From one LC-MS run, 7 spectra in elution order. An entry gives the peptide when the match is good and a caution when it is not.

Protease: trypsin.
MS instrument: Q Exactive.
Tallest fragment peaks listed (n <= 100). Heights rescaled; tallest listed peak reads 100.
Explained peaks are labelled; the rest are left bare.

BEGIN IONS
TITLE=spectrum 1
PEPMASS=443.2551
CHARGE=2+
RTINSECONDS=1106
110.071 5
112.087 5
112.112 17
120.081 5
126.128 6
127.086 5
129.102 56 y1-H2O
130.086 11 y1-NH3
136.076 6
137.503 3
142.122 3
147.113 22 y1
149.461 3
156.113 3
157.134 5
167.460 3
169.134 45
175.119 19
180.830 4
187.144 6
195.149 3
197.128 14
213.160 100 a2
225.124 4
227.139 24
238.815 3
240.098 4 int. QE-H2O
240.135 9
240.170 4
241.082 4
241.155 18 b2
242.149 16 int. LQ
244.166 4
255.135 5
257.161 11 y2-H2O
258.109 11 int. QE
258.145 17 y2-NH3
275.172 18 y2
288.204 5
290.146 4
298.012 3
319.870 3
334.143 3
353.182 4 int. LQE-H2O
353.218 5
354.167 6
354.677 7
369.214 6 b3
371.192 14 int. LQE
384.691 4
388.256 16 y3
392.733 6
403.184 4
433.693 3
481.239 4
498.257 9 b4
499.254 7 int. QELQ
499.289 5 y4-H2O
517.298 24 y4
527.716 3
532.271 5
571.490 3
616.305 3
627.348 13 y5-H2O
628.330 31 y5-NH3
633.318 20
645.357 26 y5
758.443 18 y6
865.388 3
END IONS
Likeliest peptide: (+26.02)-TLQELQK
Assignment confidence: 85%
Other possibilities: n/a
Error: -1.2 ppm; Order not shown by the fragments: none

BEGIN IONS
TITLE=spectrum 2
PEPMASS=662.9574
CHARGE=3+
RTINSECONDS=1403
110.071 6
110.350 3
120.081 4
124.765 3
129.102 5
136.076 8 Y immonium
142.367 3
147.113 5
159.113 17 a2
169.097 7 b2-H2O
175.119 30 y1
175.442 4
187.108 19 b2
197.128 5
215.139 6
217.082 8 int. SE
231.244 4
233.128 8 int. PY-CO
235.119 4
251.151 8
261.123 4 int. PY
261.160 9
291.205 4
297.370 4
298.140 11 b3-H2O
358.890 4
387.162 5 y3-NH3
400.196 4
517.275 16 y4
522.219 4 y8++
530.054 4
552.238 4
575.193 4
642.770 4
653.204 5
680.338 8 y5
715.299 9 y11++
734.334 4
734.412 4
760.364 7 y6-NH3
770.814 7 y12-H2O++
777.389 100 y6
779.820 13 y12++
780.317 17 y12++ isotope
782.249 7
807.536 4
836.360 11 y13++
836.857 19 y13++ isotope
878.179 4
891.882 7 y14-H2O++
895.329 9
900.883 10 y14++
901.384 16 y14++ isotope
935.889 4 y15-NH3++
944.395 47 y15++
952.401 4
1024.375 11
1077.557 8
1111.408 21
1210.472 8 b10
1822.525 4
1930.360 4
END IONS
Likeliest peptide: VSEIEEEQEDPYLNDR with a sodium ion in place of a proton (+21.982 Da) (unlocalised)
Assignment confidence: 90%
Other possibilities: n/a

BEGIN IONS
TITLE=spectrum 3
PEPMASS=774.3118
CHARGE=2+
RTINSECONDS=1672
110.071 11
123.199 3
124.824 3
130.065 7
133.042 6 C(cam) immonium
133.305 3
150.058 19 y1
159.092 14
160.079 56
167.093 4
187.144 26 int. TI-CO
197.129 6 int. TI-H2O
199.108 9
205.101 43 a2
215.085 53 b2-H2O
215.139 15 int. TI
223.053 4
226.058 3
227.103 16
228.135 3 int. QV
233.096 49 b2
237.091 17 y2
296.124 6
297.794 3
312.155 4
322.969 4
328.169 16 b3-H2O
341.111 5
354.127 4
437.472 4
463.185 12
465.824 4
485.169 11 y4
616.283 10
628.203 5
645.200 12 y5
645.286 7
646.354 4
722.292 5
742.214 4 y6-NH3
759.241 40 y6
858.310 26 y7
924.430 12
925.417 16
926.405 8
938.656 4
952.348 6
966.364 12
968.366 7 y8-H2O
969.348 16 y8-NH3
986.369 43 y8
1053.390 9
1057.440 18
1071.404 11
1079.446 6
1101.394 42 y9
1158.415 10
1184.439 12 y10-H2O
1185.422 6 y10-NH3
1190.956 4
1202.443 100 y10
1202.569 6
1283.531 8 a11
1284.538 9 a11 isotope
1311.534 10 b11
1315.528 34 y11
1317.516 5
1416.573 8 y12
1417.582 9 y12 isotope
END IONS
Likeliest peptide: MTITDQVNC(+57.02)PESM + a sodium ion in place of a proton (+21.982 Da) (site open)
Assignment confidence: 90%
Other possibilities: n/a

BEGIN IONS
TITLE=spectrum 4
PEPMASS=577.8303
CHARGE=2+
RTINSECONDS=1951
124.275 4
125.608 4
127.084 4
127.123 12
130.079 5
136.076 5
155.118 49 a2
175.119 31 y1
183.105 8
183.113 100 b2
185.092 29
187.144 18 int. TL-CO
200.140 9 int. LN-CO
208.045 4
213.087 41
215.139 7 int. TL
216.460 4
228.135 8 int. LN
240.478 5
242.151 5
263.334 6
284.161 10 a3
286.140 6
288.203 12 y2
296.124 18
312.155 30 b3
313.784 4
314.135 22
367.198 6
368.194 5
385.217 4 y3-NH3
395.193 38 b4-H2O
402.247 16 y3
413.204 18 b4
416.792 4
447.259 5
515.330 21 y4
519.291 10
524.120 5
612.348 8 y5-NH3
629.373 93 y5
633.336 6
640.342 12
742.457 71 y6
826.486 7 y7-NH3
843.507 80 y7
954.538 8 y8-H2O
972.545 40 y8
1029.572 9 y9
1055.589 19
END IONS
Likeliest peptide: (+26.02)-VGETLNLNLR
Assignment confidence: 85%
Other possibilities: n/a
Error: +0.5 ppm; Order not shown by the fragments: none

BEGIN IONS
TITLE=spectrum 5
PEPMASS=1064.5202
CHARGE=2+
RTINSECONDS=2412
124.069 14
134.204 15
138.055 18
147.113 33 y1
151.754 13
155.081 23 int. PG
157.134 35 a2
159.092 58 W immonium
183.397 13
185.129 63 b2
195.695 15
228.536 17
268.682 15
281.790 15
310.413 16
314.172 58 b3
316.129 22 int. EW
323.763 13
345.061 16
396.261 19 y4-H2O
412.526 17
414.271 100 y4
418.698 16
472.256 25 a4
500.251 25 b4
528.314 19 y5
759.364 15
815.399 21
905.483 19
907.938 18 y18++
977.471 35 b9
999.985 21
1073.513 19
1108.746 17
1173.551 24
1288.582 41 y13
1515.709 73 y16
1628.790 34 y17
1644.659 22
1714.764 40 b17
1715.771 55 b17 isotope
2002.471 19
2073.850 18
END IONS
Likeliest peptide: ALEWLGGIDTGGSTGYNPGLK with a sodium ion in place of a proton (+21.982 Da); the site is not settled
Assignment confidence: 40%
Other possibilities: n/a

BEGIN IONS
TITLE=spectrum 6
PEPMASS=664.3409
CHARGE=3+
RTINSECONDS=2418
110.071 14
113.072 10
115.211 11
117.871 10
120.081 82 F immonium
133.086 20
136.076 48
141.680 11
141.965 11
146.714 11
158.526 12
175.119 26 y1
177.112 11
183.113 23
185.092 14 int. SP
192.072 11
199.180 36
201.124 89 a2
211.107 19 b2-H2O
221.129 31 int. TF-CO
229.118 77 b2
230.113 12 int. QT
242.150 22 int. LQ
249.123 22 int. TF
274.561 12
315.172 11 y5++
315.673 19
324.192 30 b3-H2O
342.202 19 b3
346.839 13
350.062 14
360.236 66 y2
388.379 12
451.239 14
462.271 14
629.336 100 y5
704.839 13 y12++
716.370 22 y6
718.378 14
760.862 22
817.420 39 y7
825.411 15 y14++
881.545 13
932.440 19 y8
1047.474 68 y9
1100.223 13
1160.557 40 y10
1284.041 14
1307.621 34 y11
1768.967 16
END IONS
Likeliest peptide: EVLLQTFLDDTSPGDK(+57.02)R
Assignment confidence: 90%
Other possibilities: n/a
Error: +0.1 ppm; Order not shown by the fragments: E1-V2, L4-Q5, P13-D15

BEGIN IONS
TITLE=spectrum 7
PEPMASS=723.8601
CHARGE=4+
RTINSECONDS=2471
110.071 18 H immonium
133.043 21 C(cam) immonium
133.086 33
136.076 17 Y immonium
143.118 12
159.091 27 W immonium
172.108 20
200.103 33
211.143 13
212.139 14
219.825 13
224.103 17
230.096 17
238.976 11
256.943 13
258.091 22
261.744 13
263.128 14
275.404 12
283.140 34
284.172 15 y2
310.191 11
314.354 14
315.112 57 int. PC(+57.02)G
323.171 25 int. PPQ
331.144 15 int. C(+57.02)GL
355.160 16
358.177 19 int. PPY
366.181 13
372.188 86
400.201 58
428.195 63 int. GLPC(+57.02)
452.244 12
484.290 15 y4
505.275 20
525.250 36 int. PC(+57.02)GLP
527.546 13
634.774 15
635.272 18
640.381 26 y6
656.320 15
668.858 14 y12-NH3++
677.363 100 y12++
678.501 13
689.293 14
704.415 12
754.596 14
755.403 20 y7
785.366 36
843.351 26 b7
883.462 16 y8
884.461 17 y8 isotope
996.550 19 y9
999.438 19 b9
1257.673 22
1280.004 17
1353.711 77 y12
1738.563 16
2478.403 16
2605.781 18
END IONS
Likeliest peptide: WSSPPQC(+57.02)VGLPC(+57.02)GLPPYIQN(+0.98)GVISHK
Assignment confidence: 90%
Other possibilities: n/a
Error: +0.5 ppm; Order not shown by the fragments: W1-C7, V8-G9, L10-L14, P15-Y17, G21-V22, I23-S24, H25-K26